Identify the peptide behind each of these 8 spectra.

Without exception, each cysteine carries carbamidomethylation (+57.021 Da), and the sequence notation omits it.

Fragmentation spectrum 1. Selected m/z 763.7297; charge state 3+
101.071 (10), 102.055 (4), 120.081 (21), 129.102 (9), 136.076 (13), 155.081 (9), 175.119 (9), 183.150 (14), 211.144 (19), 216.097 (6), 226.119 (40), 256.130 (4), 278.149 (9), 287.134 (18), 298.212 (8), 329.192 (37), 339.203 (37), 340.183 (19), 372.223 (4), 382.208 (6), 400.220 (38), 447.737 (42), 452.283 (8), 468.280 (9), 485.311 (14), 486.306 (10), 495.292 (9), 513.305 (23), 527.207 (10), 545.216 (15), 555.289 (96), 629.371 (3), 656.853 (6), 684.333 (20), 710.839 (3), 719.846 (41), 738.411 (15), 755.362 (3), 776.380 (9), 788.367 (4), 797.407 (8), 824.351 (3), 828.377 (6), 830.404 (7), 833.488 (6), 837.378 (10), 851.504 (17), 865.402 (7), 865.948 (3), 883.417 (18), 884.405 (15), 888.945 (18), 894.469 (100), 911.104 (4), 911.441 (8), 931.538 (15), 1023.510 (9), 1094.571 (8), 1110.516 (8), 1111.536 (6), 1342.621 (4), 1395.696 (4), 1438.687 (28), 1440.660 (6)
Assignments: 101.071 [Q immonium], 102.055 [E immonium], 155.081 [int PG], 175.119 [y1], 183.150 [int LP-CO], 211.144 [int LP], 216.097 [int SQ], 226.119 [int PQ], 278.149 [y5++], 287.134 [int SQA], 329.192 [y3], 339.203 [int LPQ], 372.223 [a4], 382.208 [b4-H2O], 400.220 [b4], 447.737 [y8++], 485.311 [a5], 495.292 [b5-H2O], 513.305 [b5], 545.216 [int PGSSSE], 555.289 [y5], 684.333 [y6], 710.839 [y14-H2O++], 719.846 [y14++], 738.411 [b7], 776.380 [y15++], 797.407 [y7], 833.488 [b8-H2O], 851.504 [b8], 888.945 [y17++], 894.469 [y8], 931.538 [b9-NH3], 1023.510 [y9], 1395.696 [b14], 1438.687 [y14]
Peptide: LSQALPQLPGSSSEPLEPEPGR [very high]

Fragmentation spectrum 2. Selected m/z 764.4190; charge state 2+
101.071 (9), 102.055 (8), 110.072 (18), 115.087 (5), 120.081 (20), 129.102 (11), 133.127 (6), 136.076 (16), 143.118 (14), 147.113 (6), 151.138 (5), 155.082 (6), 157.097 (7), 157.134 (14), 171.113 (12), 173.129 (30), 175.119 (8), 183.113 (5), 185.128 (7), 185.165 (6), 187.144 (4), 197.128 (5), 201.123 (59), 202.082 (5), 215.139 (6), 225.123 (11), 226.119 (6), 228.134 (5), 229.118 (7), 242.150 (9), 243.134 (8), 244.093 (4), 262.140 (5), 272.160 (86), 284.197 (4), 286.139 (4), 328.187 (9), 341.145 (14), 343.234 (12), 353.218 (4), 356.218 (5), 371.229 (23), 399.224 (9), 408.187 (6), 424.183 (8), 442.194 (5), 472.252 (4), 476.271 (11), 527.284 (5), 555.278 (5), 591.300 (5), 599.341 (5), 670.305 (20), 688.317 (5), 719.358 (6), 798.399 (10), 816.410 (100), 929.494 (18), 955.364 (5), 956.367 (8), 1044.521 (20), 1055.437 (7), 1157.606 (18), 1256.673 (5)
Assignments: 129.102 [y1-H2O], 143.118 [int AV-CO], 147.113 [y1], 155.082 [int PG], 157.134 [int LA-CO], 171.113 [int AV], 173.129 [a2], 183.113 [b2-H2O], 185.128 [int LA], 187.144 [int TL-CO], 197.128 [int TL-H2O], 201.123 [b2], 215.139 [int TL], 226.119 [int PGA], 229.118 [int ID], 244.093 [int GAD], 262.140 [y2], 272.160 [b3], 284.197 [int LAV], 328.187 [int VID], 341.145 [int PGAD], 343.234 [a4], 353.218 [b4-H2O], 371.229 [b4], 399.224 [int AVID], 442.194 [int PGADT], 476.271 [y4], 555.278 [int PGADTL], 591.300 [y5], 599.341 [b6], 719.358 [y7], 798.399 [y8-H2O], 816.410 [y8], 929.494 [y9], 1044.521 [y10], 1157.606 [y11], 1256.673 [y12]
Peptide: SLAVIDIPGADTLDK [very high]

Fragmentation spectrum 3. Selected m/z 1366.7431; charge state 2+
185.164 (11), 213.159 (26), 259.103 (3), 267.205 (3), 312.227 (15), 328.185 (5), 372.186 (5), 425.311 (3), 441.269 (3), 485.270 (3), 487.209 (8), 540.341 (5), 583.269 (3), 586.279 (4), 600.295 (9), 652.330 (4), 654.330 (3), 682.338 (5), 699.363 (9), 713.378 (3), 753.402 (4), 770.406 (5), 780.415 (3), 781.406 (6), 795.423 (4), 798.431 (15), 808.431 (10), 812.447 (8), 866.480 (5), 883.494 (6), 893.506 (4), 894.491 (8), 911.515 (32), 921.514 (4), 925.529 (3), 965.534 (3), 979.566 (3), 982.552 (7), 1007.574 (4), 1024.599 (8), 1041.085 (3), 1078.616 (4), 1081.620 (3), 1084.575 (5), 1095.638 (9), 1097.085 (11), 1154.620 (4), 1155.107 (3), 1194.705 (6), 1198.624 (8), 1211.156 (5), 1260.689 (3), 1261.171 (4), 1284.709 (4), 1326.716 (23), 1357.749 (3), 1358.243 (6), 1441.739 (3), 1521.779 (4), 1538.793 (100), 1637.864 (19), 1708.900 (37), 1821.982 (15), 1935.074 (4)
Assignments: 185.164 [a2], 213.159 [b2], 259.103 [int SGN], 312.227 [b3], 328.185 [int VLD], 372.186 [int SGNL], 425.311 [b4], 441.269 [int LVLD], 540.341 [b5], 652.330 [y5], 780.415 [b8-H2O], 781.406 [b8-NH3], 798.431 [b8], 808.431 [y6], 893.506 [b9-H2O], 894.491 [b9-NH3], 911.515 [b9], 921.514 [y7], 1007.574 [b10-NH3], 1024.599 [b10], 1041.085 [b19++], 1078.616 [b11-NH3], 1084.575 [y8], 1095.638 [b11], 1097.085 [y19++], 1194.705 [b12], 1198.624 [y9], 1326.716 [y10], 1357.749 [p-H2O++], 1358.243 [p-NH3++], 1441.739 [y11], 1521.779 [y12-NH3], 1538.793 [y12], 1637.864 [y13], 1708.900 [y14], 1821.982 [y15], 1935.074 [y16]
Peptide: VLVLDSGNLIAVPDKNYIRPEIFF [high]

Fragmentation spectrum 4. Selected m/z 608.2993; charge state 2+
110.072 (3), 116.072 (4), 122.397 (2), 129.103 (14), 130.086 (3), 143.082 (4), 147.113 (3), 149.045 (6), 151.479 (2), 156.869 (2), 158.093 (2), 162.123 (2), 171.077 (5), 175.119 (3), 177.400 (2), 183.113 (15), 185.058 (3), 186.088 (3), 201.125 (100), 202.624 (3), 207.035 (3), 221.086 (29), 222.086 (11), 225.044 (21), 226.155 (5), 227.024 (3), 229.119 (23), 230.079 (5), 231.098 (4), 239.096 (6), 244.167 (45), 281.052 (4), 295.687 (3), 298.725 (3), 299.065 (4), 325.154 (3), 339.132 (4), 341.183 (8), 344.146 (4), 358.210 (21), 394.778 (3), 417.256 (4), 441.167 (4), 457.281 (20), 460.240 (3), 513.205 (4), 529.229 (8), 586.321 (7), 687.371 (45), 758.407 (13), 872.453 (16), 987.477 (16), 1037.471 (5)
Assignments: 129.103 [y1-H2O], 130.086 [y1-NH3], 147.113 [y1], 158.093 [int NA-CO], 186.088 [int NA], 201.125 [a2], 226.155 [y2-H2O], 229.119 [b2], 230.079 [int DN], 231.098 [int TE], 244.167 [y2], 341.183 [y3-NH3], 344.146 [b3], 358.210 [y3], 441.167 [b4-NH3], 457.281 [y4], 529.229 [b5], 586.321 [y5], 687.371 [y6], 758.407 [y7], 872.453 [y8], 987.477 [y9]
Peptide: DLDNATEVNPK [very high]

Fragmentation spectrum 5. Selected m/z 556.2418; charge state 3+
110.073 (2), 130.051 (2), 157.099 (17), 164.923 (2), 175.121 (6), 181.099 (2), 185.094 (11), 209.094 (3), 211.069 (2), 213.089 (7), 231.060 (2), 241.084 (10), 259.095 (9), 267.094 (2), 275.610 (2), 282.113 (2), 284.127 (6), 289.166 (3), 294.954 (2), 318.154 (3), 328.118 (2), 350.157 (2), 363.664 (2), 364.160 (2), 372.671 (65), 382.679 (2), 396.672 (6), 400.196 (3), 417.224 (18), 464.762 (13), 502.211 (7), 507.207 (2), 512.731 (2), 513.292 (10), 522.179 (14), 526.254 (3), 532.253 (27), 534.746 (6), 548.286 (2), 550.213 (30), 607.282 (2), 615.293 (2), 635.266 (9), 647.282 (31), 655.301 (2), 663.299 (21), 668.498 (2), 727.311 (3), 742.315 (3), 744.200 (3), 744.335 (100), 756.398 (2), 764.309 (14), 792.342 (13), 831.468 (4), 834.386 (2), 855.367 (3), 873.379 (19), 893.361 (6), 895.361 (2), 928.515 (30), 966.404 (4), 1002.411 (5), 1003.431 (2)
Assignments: 110.073 [H immonium], 175.121 [y1], 185.094 [int PD-CO], 213.089 [int PD], 241.084 [int EE-H2O], 259.095 [int EE], 284.127 [int PDA], 289.166 [y2], 328.118 [int PDD], 363.664 [y6-H2O++], 364.160 [y6-NH3++], 372.671 [y6++], 400.196 [y3-NH3], 417.224 [y3], 526.254 [int PDALE], 532.253 [y4], 647.282 [y5], 655.301 [int PDALEE], 727.311 [y6-NH3], 744.335 [y6], 855.367 [y7-H2O], 873.379 [y7]
Peptide: MHPDALEEPDDQNR [high]

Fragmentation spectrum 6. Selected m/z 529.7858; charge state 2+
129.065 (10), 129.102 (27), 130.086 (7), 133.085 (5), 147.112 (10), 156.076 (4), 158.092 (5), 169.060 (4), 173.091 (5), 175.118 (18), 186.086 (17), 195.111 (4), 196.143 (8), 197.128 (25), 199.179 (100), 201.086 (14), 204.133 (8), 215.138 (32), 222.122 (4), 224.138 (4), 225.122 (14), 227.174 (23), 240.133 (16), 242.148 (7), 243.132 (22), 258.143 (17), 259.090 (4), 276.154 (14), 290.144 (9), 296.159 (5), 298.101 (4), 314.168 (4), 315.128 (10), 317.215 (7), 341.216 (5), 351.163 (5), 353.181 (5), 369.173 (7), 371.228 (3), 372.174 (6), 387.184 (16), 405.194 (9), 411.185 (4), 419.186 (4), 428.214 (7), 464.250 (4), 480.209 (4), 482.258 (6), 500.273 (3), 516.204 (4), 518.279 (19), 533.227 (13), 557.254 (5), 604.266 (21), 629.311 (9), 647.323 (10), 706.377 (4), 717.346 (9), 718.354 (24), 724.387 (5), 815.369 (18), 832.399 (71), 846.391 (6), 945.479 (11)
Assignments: 129.102 [y1-H2O], 130.086 [y1-NH3], 147.112 [y1], 158.092 [int NA-CO], 173.091 [int AE-CO], 186.086 [int NA], 199.179 [a2], 201.086 [int AE], 215.138 [int EL-CO], 225.122 [int EL-H2O], 227.174 [b2], 243.132 [int EL], 258.143 [y2-H2O], 259.090 [int EE], 276.154 [y2], 296.159 [int AEL-H2O], 314.168 [int AEL], 315.128 [int NAE], 341.216 [b3], 372.174 [int ELE], 387.184 [y3-H2O], 405.194 [y3], 428.214 [int LNAE], 500.273 [y4-H2O], 518.279 [y4], 629.311 [y5-H2O], 647.323 [y5], 718.354 [y6], 815.369 [y7-NH3], 832.399 [y7], 945.479 [y8]
Peptide: LLNAELEEK [very high]

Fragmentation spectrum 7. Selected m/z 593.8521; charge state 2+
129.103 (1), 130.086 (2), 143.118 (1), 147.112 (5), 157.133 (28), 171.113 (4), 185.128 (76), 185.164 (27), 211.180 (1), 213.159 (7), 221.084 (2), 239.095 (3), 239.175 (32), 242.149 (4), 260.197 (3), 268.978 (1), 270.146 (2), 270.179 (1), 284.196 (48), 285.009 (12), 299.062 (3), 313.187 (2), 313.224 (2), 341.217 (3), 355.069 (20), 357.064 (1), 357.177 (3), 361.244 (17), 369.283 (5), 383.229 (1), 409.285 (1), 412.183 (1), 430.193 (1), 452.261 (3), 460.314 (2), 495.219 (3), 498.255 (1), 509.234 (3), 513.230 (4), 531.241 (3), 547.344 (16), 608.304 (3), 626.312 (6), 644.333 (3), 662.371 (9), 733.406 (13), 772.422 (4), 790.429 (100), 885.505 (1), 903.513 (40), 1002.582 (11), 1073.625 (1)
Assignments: 129.103 [y1-H2O], 130.086 [y1-NH3], 143.118 [int AV-CO], 147.112 [y1], 157.133 [a2], 171.113 [int AV], 185.128 [b2], 185.164 [int VI-CO], 213.159 [int VI], 242.149 [int IGA], 260.197 [y2], 270.179 [int VIG], 284.196 [b3], 341.217 [int AVIG], 357.177 [int IGAD], 361.244 [y3], 452.261 [y9++], 460.314 [y4], 547.344 [y5], 662.371 [y6], 733.406 [y7], 772.422 [y8-H2O], 790.429 [y8], 885.505 [y9-H2O], 903.513 [y9], 1002.582 [y10], 1073.625 [y11]
Peptide: LAVIGADSVTLK [very high]

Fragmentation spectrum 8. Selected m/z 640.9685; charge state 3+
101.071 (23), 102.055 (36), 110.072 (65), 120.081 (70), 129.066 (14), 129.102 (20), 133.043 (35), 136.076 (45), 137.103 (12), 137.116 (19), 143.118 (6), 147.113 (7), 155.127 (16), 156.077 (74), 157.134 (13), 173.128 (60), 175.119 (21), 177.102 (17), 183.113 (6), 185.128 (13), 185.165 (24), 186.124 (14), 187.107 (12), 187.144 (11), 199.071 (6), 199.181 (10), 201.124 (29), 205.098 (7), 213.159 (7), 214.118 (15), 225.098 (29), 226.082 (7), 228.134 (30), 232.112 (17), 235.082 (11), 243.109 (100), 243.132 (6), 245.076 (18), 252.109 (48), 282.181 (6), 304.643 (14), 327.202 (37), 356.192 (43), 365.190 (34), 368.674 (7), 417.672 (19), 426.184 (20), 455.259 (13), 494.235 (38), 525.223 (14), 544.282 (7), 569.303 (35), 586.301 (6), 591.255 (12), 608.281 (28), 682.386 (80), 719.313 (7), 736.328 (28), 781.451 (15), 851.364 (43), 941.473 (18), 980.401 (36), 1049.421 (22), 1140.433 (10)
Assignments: 101.071 [Q immonium], 102.055 [E immonium], 110.072 [H immonium], 133.043 [C(cam) immonium], 156.077 [y1], 173.128 [int IS-CO], 183.113 [int IS-H2O], 185.165 [int VL-CO], 186.124 [int NV-CO], 201.124 [int IS], 213.159 [int VL], 214.118 [int NV], 225.098 [y2-H2O], 228.134 [y4++], 235.082 [b2-NH3], 243.109 [y2], 243.132 [int IE], 245.076 [int DE], 252.109 [b2], 304.643 [b5++], 327.202 [int VLN], 356.192 [y3], 365.190 [b3], 368.674 [b6++], 417.672 [b7-NH3++], 426.184 [b7++], 455.259 [y4], 494.235 [b4], 569.303 [y5], 591.255 [b5-NH3], 608.281 [b5], 682.386 [y6], 719.313 [b6-NH3], 736.328 [b6], 781.451 [y7], 851.364 [b7], 941.473 [y8], 980.401 [b8], 1140.433 [b9]
Peptide: NHIENQDECVLNVISH [very high]

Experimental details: The sample originates from Homo sapiens. Fragment ions were generated by HCD.